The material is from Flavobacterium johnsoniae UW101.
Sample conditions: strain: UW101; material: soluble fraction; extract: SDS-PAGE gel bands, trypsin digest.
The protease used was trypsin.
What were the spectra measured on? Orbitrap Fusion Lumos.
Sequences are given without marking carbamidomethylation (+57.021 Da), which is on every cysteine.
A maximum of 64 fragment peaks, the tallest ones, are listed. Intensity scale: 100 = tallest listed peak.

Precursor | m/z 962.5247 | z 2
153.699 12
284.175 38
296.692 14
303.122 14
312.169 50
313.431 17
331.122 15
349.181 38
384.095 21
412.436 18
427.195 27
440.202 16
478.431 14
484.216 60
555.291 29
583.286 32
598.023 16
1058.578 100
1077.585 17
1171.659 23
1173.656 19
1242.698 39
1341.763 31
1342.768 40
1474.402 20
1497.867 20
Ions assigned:
1058.578 → y10
484.216 → b4
312.169 → b2
1342.768 → y13 isotope
1242.698 → y12
349.181 → y3
284.175 → a2
583.286 → b5
1341.763 → y13
555.291 → a5
427.195 → b3
1171.659 → y11
1497.867 → y15
Shortlist:
1) (+26.02)-VWDGVVALPIIGTLDSSR - 40%
2) none of these - 60%
Neutral mass: 1923.035 Da